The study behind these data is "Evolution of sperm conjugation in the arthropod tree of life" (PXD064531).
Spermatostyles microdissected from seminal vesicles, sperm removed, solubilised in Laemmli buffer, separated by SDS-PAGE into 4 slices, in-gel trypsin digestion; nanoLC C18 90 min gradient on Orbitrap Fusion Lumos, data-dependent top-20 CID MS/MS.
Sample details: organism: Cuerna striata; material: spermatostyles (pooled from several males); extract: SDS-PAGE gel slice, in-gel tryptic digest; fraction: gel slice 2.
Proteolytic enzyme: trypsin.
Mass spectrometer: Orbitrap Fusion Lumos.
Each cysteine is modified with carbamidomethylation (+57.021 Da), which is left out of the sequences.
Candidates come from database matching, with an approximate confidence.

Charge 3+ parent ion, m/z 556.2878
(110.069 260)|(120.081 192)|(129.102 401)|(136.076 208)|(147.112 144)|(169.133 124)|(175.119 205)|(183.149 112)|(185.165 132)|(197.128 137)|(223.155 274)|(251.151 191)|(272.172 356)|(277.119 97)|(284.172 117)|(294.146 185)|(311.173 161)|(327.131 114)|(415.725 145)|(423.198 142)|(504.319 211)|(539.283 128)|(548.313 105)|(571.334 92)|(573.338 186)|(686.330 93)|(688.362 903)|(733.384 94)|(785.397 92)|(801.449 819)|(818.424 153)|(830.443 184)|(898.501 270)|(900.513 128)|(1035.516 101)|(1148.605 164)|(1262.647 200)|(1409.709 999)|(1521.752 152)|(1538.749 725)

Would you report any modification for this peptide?
No, nothing to report.

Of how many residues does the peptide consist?
The peptide has 13 residues.

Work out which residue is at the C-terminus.
R (arginine).

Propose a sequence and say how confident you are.
KEFNLYANVRPCR, 99%

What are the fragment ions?
120.08 is imm(F), 136.08 is imm(Y), 175.12 is y1, 1035.52 is y8, 1148.61 is y9, 1262.65 is y10, 1409.71 is y11, 1538.75 is y12

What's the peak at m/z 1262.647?
The identity of the m/z 1262.647 peak is y10: the last 10 residues (NLYANVRPCR), charge 1+.

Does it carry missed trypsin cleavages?
No cut occurred after K1, so the count is 1.

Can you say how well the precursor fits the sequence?
m/z (calc) = 556.2876; error = +0.4 ppm.

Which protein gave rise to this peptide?
isocitrate dehydrogenase (NAD(+)) (g.50029, A0A1B6GEH9, Cuerna arida), residues 86 to 98; number of other genes with the same peptide: 1.